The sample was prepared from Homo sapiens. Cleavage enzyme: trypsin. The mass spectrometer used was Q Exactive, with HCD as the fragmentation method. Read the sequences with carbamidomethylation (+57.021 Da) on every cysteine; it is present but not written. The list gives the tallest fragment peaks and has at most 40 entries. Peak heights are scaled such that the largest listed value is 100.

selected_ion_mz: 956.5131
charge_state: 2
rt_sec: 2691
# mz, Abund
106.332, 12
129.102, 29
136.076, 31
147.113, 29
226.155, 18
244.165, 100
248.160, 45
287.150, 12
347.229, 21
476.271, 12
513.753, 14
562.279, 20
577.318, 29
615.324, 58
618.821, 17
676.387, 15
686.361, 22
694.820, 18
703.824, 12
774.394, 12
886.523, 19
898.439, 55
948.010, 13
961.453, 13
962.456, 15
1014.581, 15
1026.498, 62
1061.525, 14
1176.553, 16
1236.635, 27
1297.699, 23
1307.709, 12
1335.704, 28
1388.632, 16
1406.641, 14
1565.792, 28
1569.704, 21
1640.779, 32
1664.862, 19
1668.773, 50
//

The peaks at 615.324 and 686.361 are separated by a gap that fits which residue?
The distance between the peaks is 71.037, which fits the residue mass of alanine (A), 71.037.

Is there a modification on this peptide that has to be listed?
No, none to report.

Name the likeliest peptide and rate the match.
FRVPDAPDQPIVTEVTK
Probability: 0.99
Other possibilities: -

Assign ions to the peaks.
129.102 is y1-H2O; 147.113 is y1; 248.160 is y2; 287.150 is b2-NH3; 347.229 is y3; 476.271 is y4; 513.753 is b9 2+; 562.279 is b10 2+; 577.318 is y5; 615.324 is b5; 618.821 is b11 2+; 676.387 is y6; 686.361 is b6; 774.394 is b14-H2O 2+; 886.523 is y8; 898.439 is b8; 1014.581 is y9; 1026.498 is b9; 1236.635 is b11; 1297.699 is y12; 1307.709 is a12; 1335.704 is b12; 1565.792 is b14; 1664.862 is b15

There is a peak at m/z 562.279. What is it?
The peak at m/z 562.279 is b10 2+: the first 10 residues (FRVPDAPDQP), charge 2+.

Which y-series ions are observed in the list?
y1, y2, y3, y4, y5, y6, y8, y9 and y12.